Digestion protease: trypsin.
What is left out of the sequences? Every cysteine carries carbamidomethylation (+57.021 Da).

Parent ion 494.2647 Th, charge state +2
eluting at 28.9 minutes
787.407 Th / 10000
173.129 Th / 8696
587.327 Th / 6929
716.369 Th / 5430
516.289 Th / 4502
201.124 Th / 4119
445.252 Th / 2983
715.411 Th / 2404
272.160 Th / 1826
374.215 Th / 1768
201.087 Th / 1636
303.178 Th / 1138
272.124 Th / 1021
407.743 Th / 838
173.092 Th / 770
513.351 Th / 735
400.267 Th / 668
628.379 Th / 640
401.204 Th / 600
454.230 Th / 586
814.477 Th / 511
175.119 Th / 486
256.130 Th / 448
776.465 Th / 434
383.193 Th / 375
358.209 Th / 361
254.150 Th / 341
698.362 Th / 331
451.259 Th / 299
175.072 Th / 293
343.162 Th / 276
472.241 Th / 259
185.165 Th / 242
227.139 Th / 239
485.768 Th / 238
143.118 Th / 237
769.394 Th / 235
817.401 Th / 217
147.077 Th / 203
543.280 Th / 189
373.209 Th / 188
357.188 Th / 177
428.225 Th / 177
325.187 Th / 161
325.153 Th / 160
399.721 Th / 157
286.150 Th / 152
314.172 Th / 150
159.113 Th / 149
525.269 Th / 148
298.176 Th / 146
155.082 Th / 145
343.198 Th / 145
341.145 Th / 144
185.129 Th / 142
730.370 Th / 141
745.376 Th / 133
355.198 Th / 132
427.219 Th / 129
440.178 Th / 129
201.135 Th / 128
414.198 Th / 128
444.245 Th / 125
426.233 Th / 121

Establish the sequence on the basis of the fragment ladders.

The precursor sits at m/z 494.2647 with charge 2+, so the neutral mass is 986.515 Da.

With water plus a proton (19.018) as the starting point, the y ladder from the C-terminus reads:
y1 175.119: +156.101 = R
y 303.178: +128.059 = perhaps Q, or A + G (order unknown)
y 374.215: +71.037 = A
y 445.252: +71.037 = A
y 516.289: +71.037 = A
y 587.327: +71.038 = A
y 716.369: +129.042 = E
y 787.407: +71.038 = A
How far from the last y ion to MH+? 200.12 = perhaps L/I + S, or T + V (order unknown)

b ions in order from the N-terminus, measured from a proton (1.007):
b2 201.124: +200.117 = perhaps L/I + S, or T + V (order unknown)
b3 272.160: +71.036 = A
b4 401.204: +129.044 = E
b5 472.241: +71.037 = A
b6 543.280: +71.039 = A

These steps get as far as {200.117}AEAAAA{128.059}R, leaving the gaps open.

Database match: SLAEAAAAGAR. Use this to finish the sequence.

200.117: SL, 200.116 by calculation
128.059: GA, 128.059 by calculation
Calculated mass 986.515 Da; observed 986.515 Da.

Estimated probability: 99%
Labelled peaks: y9 = 787.407, a2 = 173.129, y7 = 587.327, y8 = 716.369, y6 = 516.289, b2 = 201.124, y5 = 445.252, b3 = 272.160, y4 = 374.215, int(AE) = 201.087, y3 = 303.178, int(AEA) = 272.124, int(AE-CO) = 173.092, b4 = 401.204, b5-H2O = 454.230, y1 = 175.119, b4-H2O = 383.193, b3-H2O = 254.150, y8-H2O = 698.362, int(AEAA) = 343.162, b5 = 472.241, y9-H2O = 769.394, b6 = 543.280, a4 = 373.209, y4-NH3 = 357.188, y5-NH3 = 428.225, y3-NH3 = 286.150, int(LAE) = 314.172, b6-H2O = 525.269, int(LA) = 185.129, a5 = 444.245